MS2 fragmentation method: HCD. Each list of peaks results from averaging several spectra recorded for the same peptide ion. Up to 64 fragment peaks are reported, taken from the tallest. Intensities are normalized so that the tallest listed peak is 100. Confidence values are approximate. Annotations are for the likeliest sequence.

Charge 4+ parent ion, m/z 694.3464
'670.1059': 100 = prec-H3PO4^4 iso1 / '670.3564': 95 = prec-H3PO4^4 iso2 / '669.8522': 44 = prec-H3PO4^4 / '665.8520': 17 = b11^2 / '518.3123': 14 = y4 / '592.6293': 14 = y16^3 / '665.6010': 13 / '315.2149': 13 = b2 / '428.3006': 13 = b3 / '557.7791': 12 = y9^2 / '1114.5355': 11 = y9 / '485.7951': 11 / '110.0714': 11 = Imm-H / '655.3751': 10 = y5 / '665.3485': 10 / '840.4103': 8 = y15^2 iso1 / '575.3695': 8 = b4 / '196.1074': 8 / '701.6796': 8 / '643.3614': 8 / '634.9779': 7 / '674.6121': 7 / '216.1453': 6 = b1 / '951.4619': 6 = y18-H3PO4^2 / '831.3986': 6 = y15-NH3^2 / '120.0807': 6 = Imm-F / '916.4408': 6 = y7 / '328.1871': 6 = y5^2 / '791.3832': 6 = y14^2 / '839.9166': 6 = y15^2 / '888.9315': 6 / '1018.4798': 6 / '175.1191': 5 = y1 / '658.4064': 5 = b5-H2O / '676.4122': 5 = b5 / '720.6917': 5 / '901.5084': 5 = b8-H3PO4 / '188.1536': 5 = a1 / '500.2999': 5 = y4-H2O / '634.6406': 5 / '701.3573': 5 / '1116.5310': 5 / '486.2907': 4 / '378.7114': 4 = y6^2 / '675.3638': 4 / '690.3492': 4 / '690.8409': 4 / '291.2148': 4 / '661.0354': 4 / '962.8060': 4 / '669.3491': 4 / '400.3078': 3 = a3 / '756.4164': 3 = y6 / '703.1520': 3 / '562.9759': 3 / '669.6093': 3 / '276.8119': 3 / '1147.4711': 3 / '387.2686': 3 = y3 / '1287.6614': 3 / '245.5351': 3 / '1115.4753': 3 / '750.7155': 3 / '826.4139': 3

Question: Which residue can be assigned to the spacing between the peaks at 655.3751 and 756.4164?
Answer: The separation is 101.0413, consistent with threonine (T) at residue mass 101.0477.

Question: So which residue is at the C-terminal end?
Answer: Arginine, i.e. R.

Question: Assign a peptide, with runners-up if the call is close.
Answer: [+144.1021]-AVLFTVGS[+79.9663]PPHSATAPTC[+57.0215]THMVLR [0.98]

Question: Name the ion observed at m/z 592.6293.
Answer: Identity of m/z 592.6293: y16^3 - the last 16 residues (PPHSATAPTCTHMVLR), charge 3+.

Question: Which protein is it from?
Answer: Serine/threonine-protein kinase ULK2 (Ulk2, Q9QY01), residues 723 to 746.